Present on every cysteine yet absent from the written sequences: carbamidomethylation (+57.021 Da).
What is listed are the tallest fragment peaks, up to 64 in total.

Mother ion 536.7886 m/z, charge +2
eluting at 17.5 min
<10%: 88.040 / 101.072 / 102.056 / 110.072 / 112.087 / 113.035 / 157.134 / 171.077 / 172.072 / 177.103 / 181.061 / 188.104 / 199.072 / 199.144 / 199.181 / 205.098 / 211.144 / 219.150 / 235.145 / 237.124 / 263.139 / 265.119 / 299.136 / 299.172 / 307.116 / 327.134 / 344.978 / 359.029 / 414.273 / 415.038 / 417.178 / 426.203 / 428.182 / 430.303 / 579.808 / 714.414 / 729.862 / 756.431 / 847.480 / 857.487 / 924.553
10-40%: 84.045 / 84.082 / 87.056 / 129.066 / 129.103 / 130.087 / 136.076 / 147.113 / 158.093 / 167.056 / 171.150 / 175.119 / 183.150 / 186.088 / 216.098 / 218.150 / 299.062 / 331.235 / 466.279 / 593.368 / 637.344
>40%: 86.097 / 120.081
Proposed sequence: TNTYYVLAK, confident
Modified residues: none | Formula: C50H77N11O15 | Monoisotopic mass: 1071.5601 Da | Precursor error: +2.4 ppm | Backbone bonds with an ion: 7 of 8 | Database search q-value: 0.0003 | Protein: Lipoprotein (NITMOv2_3178, A0A0K2GG27) | Protein positions: 135-143 | Taxon: Nitrospira moscoviensis | Neutral mass: 1071.563 Da | Order taken from the database: T1-N2
Ion assignments: 147.113 = y1, 218.150 = y2, 331.235 = y3, 430.303 = y4, 593.368 = y5, 756.431 = y6, 216.098 = b2, 129.103 = y1-H2O, 130.087 = y1-NH3, 199.072 = b2-NH3, 299.136 = b3-H2O, 188.104 = a2, 426.203 = internal YYV, 428.182 = internal TYY, 84.082 = imm(K-NH3), 86.097 = imm(L/I), 87.056 = imm(N), 136.076 = imm(Y)

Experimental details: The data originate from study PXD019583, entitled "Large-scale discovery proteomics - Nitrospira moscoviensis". In terms of species, the sample is from Nitrospira moscoviensis. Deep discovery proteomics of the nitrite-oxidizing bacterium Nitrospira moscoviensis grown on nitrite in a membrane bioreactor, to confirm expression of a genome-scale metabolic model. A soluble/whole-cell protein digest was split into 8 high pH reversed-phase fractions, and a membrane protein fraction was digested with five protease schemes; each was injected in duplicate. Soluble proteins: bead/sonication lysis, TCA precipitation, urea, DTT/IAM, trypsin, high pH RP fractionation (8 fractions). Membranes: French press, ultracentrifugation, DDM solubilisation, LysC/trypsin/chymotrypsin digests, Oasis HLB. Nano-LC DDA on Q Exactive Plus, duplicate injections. Sample conditions: strain: M-1; genome: NZ_CP011801.1; material: cells; medium: NOB mineral salts medium with nitrite; setting: membrane bioreactor, steady state; extract: membrane protein fraction (DDM solubilised). Proteolysis: trypsin.